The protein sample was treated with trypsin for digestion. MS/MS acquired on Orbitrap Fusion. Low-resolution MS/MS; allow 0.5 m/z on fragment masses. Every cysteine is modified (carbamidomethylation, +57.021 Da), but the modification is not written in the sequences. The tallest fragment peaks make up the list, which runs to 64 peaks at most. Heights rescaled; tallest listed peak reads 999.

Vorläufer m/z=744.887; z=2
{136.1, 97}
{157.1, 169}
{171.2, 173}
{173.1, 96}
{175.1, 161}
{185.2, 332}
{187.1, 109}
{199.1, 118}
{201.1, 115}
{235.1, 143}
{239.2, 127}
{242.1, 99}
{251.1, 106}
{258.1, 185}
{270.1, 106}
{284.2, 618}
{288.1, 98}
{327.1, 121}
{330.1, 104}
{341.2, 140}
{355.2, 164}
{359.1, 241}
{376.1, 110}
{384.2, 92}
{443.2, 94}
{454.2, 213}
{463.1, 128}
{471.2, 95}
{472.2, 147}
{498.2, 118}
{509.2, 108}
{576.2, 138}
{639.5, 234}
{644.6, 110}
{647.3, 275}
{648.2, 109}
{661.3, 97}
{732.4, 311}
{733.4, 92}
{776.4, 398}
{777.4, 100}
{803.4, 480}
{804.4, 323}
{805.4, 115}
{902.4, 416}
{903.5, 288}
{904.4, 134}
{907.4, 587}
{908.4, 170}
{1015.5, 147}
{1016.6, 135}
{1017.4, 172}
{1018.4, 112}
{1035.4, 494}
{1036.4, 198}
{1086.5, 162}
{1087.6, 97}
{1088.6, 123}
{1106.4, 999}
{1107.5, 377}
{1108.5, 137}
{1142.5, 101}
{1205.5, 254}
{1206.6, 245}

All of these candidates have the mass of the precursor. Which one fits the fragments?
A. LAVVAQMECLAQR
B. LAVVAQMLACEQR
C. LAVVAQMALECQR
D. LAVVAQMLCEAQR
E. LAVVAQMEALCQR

Result: E, LAVVAQMEALCQR. How many b and y ions match? 10 for A, 9 for B, 10 for C, 9 for D and 12 for E.

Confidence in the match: 99%
Assignments: {"y9": 1106.4, "b3": 284.2, "y7": 907.4, "y8": 1035.4, "y6": 776.4, "y9 M+1": 1107.5, "b2": 185.2, "y5": 647.3, "y10": 1205.5, "b5": 454.2, "y8 M+1": 1036.4, "y8-H2O": 1017.4, "y7 M+1": 908.4, "a2 or y1-H2O": 157.1, "a4": 355.2, "y1": 175.1, "y4": 576.2, "y3": 463.1, "y5 M+1": 648.2, "y6 M+1": 777.4}